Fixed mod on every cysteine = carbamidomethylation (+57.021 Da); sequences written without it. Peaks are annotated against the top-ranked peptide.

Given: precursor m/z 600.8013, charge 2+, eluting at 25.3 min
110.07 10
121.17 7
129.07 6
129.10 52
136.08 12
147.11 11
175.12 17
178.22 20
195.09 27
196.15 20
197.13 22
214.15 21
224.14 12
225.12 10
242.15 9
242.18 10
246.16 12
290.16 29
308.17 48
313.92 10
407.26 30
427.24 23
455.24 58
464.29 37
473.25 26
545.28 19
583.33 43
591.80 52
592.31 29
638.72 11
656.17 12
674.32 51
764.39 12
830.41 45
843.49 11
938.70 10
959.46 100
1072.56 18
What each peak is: 175.12 is y1, 214.15 is a2, 224.14 is b2-H2O, 225.12 is b2-NH3, 242.15 is b2, 246.16 is y2, 545.28 is y5, 591.80 is p-H2O(2+), 674.32 is y6, 830.41 is y8, 959.46 is y9
Sequences that fit:
#1 QLEGVENANAR | 0.99
Modified residues: none; Theoretical neutral mass: 1199.5895 Da; Matched intensity: 37%; Bonds covered: 6 of 10; Source protein: Transmembrane and coiled-coil domains protein 2 (TMCC2, O75069); Taxon: Homo sapiens; Measured neutral mass: 1199.588 Da

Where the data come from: Organism of origin: Homo sapiens. Recorded for this sample: material: retinal pigment epithelium, organelle-enriched fraction; clinical group: early AMD (Minnesota Grading System stage 2). Digestion: trypsin. The measurements were made on Orbitrap Fusion Lumos.